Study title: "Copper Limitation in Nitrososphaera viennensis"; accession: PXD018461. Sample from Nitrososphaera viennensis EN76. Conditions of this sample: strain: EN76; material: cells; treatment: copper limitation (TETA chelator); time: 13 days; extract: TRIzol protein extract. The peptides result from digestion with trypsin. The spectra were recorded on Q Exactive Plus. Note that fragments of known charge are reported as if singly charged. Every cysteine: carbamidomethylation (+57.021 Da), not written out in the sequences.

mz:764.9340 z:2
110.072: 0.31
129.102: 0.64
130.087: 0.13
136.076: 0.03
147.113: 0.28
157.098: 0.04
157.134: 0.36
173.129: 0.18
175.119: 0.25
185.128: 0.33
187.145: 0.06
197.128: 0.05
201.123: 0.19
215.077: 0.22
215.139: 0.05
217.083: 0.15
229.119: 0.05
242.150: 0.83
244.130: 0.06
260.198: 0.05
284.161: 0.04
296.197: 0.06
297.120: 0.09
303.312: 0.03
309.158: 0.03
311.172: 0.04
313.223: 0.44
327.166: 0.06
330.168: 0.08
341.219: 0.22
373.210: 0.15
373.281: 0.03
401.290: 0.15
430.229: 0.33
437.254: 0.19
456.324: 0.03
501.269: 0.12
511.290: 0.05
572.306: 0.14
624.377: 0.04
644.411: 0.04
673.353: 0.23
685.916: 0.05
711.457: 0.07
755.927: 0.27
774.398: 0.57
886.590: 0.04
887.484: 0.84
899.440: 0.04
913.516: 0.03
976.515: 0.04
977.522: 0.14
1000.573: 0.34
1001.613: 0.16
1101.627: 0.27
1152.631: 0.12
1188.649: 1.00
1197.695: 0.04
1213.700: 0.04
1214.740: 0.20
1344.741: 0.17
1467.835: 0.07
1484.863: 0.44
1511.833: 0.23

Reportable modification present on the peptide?
The answer is no.

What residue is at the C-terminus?
It is lysine (K).

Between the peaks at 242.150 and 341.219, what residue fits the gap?
The difference is 99.069, which corresponds to valine (V), residue mass 99.068.

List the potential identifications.
ALGVSTIITTAAGPEK 99%

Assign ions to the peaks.
1188.649 -> y12+, 887.484 -> y9+, 242.150 -> b3+, 129.102 -> y1-H2O+, 774.398 -> y8+, 313.223 -> a4+, 157.134 -> a2+, 1000.573 -> y10+, 430.229 -> y4+, 185.128 -> b2+, 147.113 -> y1+, 1101.627 -> y11+, 755.927 -> p-H2O++, 673.353 -> y7+, 341.219 -> b4+, 1344.741 -> y14+, 373.210 -> y3+, 572.306 -> y6+, 130.087 -> y1-NH3+, 501.269 -> y5+, 244.130 -> GVS internal, 187.145 -> TI-CO internal, 197.128 -> TI-H2O internal, 215.139 -> TI internal, 511.290 -> b6-H2O+, 157.098 -> GV internal, 624.377 -> b7-H2O+

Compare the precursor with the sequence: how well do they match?
Error +1.7 ppm vs. calculated m/z 764.9327.

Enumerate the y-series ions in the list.
y1, y3, y4, y5, y6, y7, y8, y9, y10, y11, y12 and y14.

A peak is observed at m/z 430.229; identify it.
mz=430.229; ion=y4+; description=the last 4 residues (GPEK), charge 1+